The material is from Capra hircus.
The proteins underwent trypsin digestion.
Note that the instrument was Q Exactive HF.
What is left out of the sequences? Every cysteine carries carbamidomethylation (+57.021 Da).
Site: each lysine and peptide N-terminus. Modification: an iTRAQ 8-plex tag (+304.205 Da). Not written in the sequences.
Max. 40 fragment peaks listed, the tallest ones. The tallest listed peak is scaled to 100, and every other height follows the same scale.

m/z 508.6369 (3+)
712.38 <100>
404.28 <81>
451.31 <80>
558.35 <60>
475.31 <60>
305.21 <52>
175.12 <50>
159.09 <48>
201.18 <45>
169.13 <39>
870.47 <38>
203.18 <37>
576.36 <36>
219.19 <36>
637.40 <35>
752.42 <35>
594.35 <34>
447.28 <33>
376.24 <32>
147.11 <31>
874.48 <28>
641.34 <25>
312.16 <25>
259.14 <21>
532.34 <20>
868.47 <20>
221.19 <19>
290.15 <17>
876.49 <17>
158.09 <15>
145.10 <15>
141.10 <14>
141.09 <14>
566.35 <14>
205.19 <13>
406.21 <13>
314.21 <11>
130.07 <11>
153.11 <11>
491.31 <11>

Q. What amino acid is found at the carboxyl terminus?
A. Lysine [K].

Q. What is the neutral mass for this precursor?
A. Neutral mass = 3 × (m/z − 1.00728) = 1522.889 Da.

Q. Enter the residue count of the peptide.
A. A total of 8 residues.

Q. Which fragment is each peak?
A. imm. W (159.09) | cleaved tag (305.21) | internal PVD (312.16) | b1 (404.28) | y1 (451.31) | b2 (475.31) | b3-H2O (558.35) | b3 (576.36) | y2 (637.40) | y3 (752.42)

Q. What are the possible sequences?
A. VATPVDWK (confident)

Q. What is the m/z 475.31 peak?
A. The m/z 475.31 peak is b2, meaning the first 2 residues (VA), charge 1+.